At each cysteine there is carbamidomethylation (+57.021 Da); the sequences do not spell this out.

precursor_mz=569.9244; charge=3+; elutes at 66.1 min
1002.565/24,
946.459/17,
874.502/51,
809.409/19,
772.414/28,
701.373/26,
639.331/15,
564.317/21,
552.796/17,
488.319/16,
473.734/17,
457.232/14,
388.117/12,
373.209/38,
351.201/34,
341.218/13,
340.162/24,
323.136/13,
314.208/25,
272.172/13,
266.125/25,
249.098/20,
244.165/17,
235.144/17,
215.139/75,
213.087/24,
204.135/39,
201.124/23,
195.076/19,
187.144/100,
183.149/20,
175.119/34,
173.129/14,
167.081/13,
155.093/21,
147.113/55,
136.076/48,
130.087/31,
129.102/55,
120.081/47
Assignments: 147.113 y1+ +K, 204.135 y2+ +G, 351.201 y3+ +F, 809.409 y7+, 946.459 y8+ +H, 473.734 y8++, 129.102 y1-H2O+, 130.087 y1-NH3+, 388.117 b3-H2O+, 120.081 imm(F)
Proposed peptides:
1. EEM[Oxidation]ENIHSEEIFGK (90%)
Molecular formula: C72H110N18O28S | Calculated mass: 1706.7458 Da | Matched intensity: 29% | Protein: ELKS/RAB6-interacting/CAST family member 2 (CELE_F20C5.6, G5EFF2) | Location: 108-121 | Neutral mass: 1706.751 Da

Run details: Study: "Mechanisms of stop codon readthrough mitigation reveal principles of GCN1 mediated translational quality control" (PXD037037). Species in the dataset: Caenorhabditis elegans and Homo sapiens. The study examines how metazoan cells clear proteins made by stop codon readthrough into the 3′UTR, involving the BAG6 chaperone complex and the ribosome collision sensor GCN1. Proteomics covers affinity pull-downs (GFP-Trap interactome and mRNA pull-down of a YFP reporter) from C. elegans and samples from human HEK293 cells. Digestion: trypsin. Fragmentation by HCD; spectra measured on Q Exactive HF.